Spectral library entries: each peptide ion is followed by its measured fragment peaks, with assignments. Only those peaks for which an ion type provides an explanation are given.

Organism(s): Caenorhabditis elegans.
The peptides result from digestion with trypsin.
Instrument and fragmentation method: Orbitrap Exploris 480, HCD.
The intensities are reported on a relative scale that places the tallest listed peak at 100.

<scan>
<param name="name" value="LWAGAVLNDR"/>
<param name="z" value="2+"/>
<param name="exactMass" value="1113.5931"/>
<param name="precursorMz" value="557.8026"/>
<m_z>159.091 175.118 228.133 272.175 300.169 371.208 404.185 492.749 517.271 616.338 687.373 744.396 798.408 815.433 1001.521</m_z>
<RelativeIntensity>11 14 4 29 24 2 2 4 10 10 9 41 2 100 6</RelativeIntensity>
<label>"immonium W" "y1" "LN internal" "a2" "b2" "b3" "y3" "y9-NH3++" "y4" "y5" "y6" "y7" "y8-NH3" "y8" "y9"</label>
</scan>
Estimated confidence: 99%